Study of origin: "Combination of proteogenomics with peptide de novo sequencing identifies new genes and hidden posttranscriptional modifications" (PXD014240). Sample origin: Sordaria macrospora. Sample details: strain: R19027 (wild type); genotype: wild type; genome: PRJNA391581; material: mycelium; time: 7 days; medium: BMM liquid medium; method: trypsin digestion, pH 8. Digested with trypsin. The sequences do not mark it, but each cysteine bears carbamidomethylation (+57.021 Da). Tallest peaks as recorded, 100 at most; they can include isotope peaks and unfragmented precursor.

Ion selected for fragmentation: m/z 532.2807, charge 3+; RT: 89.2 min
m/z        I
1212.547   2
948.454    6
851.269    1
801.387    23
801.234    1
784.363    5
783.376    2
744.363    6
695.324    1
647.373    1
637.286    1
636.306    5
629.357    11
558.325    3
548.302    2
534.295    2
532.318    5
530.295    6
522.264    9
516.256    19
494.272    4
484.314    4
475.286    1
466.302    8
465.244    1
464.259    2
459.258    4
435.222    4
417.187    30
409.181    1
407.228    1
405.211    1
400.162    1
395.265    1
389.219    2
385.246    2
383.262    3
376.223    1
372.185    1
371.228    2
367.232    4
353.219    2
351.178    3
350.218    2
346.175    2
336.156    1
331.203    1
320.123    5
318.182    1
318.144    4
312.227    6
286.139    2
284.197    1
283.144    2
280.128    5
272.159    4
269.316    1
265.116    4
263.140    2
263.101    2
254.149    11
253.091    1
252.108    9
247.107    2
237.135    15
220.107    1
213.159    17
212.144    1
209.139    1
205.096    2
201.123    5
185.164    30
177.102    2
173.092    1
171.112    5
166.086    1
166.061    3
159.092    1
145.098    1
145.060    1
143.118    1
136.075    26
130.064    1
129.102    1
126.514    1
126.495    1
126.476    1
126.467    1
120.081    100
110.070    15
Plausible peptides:
1. VIVATYFGDIVHNF | confident
Formula: C77H111N17O20
Explained intensity: 82%
Source protein: 5-methyltetrahydropteroyltriglutamate--homocysteine S-methyltransferase (SMACR_05345, A0A8S8ZWH3)
Protein positions: 242-255
Residues whose order the peaks leave open: V1-I2, D9-I10
What each peak is:
- 166.09: y(1)
- 280.13: y(2)
- 417.19: y(3)
- 516.26: y(4)
- 744.36: y(6)
- 801.39: y(7)
- 948.45: y(8)
- 213.16: b(2)
- 312.23: b(3)
- 383.26: b(4)
- 484.31: b(5)
- 647.37: b(6)
- 263.10: y(2)-NH3
- 400.16: y(3)-NH3
- 783.38: y(7)-H2O
- 784.36: y(7)-NH3
- 466.30: b(5)-H2O
- 629.36: b(6)-H2O
- 185.16: a(2)
- 143.12: internal VA-CO
- 145.10: internal AT-CO
- 171.11: internal VA
- 173.09: internal AT
- 177.10: internal FG-CO
- 205.10: internal FG
- 209.14: internal VH-CO
- 237.14: internal VH
- 247.11: internal TY-H2O
- 252.11: internal HN
- 254.15: internal VAT-H2O
- 265.12: internal TY
- 272.16: internal VAT
- 284.20: internal IVA
- 286.14: internal GDI
- 318.14: internal ATY-H2O
- 320.12: internal FGD
- 336.16: internal ATY
- 350.22: internal IVH
- 351.18: internal VHN
- 385.25: internal IVAT
- 435.22: internal VATY
- 464.26: internal IVHN
- 465.24: internal DIVH
- 110.07: imm. H
- 120.08: imm. F
- 136.08: imm. Y